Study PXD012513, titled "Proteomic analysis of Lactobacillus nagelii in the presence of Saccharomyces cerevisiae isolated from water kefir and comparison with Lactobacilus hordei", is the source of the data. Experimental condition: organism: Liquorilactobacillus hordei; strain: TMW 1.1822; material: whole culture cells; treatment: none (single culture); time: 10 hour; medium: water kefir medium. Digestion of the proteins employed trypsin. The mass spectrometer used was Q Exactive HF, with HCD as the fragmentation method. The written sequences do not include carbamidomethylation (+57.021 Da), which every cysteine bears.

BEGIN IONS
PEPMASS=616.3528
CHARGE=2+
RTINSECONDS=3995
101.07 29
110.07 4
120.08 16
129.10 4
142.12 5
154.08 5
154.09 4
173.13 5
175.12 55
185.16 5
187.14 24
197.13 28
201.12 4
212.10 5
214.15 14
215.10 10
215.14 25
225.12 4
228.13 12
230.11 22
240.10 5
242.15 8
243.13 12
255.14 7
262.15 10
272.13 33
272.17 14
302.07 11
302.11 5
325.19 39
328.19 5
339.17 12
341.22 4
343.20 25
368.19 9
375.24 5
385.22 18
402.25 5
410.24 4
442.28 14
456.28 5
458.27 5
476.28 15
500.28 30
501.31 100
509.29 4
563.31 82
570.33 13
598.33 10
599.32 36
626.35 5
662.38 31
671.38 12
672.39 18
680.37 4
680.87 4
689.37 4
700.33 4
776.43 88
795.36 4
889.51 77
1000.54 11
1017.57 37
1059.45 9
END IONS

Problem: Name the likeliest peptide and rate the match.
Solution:
- LTQLNVSTLSR (0.99)

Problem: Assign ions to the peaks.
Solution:
imm Q: 101.07
internal LS-CO: 173.13
y1: 175.12
a2: 187.14
b2-H2O: 197.13
internal LS: 201.12
internal TQ-H2O: 212.10
internal QL-CO: 214.15
b2: 215.14
internal LN: 228.13
internal TQ: 230.11
internal QL: 242.15
y2: 262.15
b3-H2O: 325.19
b3: 343.20
y3: 375.24
b4: 456.28
y4-H2O: 458.27
y4: 476.28
y9-H2O 2+: 500.28
y9 2+: 509.29
y5: 563.31
y6: 662.38
y7: 776.43
y8: 889.51
y9-NH3: 1000.54
y9: 1017.57

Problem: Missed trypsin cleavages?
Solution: None were missed.

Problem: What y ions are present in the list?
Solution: y1, y2, y3, y4, y5, y6, y7, y8 and y9.

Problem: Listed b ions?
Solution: b2, b3 and b4.

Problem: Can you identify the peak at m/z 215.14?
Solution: m/z 215.14 is assigned as b2, that is, the first 2 residues (LT), charge 1+.